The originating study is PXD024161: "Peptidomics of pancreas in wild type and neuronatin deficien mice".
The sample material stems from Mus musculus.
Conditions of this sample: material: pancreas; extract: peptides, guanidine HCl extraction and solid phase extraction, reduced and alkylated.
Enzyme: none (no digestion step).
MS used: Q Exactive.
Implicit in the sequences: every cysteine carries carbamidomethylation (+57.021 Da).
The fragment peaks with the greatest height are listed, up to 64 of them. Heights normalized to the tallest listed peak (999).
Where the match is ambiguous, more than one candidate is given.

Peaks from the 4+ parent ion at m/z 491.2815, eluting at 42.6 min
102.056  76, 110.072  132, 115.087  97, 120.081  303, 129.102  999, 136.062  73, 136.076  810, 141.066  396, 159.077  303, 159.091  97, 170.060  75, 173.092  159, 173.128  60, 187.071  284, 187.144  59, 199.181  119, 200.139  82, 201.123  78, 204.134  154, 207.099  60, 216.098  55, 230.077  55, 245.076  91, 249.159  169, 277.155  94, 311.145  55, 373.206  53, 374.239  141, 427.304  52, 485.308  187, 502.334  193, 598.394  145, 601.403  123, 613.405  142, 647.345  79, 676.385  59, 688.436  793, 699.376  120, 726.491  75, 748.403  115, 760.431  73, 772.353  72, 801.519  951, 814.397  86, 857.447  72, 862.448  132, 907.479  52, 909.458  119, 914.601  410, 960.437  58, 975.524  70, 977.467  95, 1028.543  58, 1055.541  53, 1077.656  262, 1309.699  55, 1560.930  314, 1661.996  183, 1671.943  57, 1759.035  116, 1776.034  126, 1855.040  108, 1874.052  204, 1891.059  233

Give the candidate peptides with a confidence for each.
  ADNTGAKNLYIISVKGIKG, very high

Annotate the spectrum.
| m/z | ion |
|---|---|
| 801.519 | y(8) |
| 136.076 | immonium Y |
| 688.436 | y(7) |
| 914.601 | y(9) |
| 159.077 | a(2) |
| 187.071 | b(2) |
| 1077.656 | y(10) |
| 1891.059 | y(18) |
| 1874.052 | y(18)-NH3 |
| 502.334 | y(5) |
| 485.308 | y(5)-NH3 |
| 1661.996 | y(16) |
| 249.159 | int(LY-CO) |
| 204.134 | y(2) |
| 374.239 | y(4) |
| 1776.034 | y(17) |
| 601.403 | y(6) |
| 277.155 | int(LY) |
| 200.139 | int(AK) |
| 201.123 | int(IS) |
| 772.353 | b(8) |
| 173.128 | int(IS-CO) |
| 216.098 | int(NT) |
| 230.077 | int(DN) |
| 427.304 | int(KGIK) |

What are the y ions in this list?
y2, y4, y5, y6, y7, y8, y9, y10, y16, y17 and y18.